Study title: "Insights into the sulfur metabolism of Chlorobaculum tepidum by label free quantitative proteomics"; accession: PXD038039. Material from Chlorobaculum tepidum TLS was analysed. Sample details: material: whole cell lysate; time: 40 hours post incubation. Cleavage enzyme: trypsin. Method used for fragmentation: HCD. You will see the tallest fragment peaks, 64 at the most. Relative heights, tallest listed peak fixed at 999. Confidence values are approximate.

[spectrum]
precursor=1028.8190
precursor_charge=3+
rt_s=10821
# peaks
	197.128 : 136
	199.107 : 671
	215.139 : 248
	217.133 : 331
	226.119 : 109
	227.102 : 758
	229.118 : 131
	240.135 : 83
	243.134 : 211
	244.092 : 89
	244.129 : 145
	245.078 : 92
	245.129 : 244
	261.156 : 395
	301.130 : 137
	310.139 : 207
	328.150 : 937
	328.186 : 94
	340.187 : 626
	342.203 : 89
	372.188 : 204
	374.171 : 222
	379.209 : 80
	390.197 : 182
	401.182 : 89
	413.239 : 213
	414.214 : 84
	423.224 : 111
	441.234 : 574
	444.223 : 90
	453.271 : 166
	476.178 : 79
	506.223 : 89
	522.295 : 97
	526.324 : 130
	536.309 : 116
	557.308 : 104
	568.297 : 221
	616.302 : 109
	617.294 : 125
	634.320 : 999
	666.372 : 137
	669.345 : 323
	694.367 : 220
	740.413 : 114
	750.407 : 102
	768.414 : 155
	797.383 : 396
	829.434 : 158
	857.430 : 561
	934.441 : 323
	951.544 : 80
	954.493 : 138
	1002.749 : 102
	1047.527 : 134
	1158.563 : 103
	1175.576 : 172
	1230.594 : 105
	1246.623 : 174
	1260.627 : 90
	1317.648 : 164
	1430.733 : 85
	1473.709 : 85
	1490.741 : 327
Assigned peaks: y2 = 261.156; y3 = 390.197; y5 = 634.320; y6 = 797.383; y7 = 934.441; y8 = 1047.527; y9 = 1175.576; y10 = 1246.623; y12 = 1490.741; b2 = 199.107; b3 = 328.150; b4 = 441.234; b6 = 669.345; b7 = 768.414; b8 = 954.493; y2-NH3 = 244.129; y3-H2O = 372.188; y5-H2O = 616.302; y5-NH3 = 617.294; y9-NH3 = 1158.563; y12-NH3 = 1473.709; b3-H2O = 310.139; b4-H2O = 423.224; b5-H2O = 536.309; b7-H2O = 750.407; a4 = 413.239; EL-CO internal = 215.139; PF-CO internal = 217.133; PE internal = 227.102; ID internal = 229.118; EL internal = 243.134; EN internal = 244.092; PF internal = 245.129; HY internal = 301.130; IDV internal = 328.186; PEL internal = 340.187; LID internal = 342.203; PFE internal = 374.171; QLH internal = 379.209; DVW internal = 401.182; LHY internal = 414.214; PFAQ internal = 444.223; PELI internal = 453.271; PFAQL internal = 557.308; PELID internal = 568.297; PFAQLH internal = 694.367
Possible sequences:
  TPELIDVWFDSGSM(ox)PFAQLHYPFENK 0.99
Theoretical neutral mass: 3083.4375 Da
Share of listed intensity explained: 83%
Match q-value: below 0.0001
Measured neutral mass: 3083.435 Da
Residues whose order the peaks leave open: T1-P2, I5-D6, F9-M14, P15-F16, P22-F23, N25-K26